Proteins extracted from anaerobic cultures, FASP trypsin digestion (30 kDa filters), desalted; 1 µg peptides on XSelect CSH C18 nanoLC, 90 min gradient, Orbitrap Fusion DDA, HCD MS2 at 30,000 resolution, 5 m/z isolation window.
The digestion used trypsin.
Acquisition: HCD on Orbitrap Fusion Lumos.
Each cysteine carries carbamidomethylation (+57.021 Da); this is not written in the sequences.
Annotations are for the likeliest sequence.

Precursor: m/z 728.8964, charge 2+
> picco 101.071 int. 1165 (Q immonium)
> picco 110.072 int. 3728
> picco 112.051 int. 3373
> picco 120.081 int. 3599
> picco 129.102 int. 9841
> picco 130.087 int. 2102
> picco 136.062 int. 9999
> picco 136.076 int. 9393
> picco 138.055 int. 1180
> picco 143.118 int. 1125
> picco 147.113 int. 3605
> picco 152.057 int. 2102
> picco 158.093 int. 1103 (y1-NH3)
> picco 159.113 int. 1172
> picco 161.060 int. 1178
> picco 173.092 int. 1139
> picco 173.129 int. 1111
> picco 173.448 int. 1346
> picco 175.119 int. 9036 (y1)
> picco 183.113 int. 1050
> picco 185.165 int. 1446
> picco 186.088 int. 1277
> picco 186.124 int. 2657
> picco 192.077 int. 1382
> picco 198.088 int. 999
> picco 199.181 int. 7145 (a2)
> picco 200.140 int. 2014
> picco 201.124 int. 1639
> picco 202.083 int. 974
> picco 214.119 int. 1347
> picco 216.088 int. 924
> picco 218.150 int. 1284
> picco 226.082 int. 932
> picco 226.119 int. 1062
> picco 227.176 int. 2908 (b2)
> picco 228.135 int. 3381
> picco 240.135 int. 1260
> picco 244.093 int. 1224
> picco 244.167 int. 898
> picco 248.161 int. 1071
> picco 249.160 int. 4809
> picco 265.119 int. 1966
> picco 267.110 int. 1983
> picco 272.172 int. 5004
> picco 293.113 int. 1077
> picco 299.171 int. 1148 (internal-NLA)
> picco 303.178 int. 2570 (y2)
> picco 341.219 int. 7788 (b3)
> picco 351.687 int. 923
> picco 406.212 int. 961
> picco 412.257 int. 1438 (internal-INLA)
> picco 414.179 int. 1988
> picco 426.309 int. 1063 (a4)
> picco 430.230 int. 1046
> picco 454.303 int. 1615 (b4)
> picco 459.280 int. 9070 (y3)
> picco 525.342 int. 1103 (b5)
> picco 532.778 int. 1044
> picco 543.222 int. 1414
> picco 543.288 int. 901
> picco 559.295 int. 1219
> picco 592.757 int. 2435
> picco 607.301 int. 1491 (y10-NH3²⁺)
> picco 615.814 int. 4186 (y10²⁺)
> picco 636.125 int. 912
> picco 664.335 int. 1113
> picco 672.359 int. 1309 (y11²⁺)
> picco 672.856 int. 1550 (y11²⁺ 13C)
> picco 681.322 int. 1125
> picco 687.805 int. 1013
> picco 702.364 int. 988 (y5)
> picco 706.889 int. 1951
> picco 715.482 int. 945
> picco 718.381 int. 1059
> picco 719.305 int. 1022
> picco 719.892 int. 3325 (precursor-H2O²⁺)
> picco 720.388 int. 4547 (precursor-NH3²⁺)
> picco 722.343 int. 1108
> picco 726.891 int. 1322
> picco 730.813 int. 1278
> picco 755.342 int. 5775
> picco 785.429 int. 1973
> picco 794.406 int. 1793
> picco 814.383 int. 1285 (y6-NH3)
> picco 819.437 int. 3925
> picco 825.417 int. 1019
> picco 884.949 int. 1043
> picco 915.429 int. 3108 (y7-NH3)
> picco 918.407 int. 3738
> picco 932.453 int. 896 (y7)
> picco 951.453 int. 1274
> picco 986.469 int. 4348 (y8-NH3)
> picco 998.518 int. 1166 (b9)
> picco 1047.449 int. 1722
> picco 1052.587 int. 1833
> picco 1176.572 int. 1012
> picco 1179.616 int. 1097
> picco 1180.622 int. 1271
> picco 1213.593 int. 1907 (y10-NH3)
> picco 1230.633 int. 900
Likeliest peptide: IINLATEQDRQR
Confidence: firm
Formula: C60H105N21O21; Monoisotopic mass: 1455.7794 Da; Precursor error: -0.8 ppm; Share of listed intensity explained: 34%; Bond coverage: 9 of 11; Stretches of unproven order: T6-E7, Q8-D9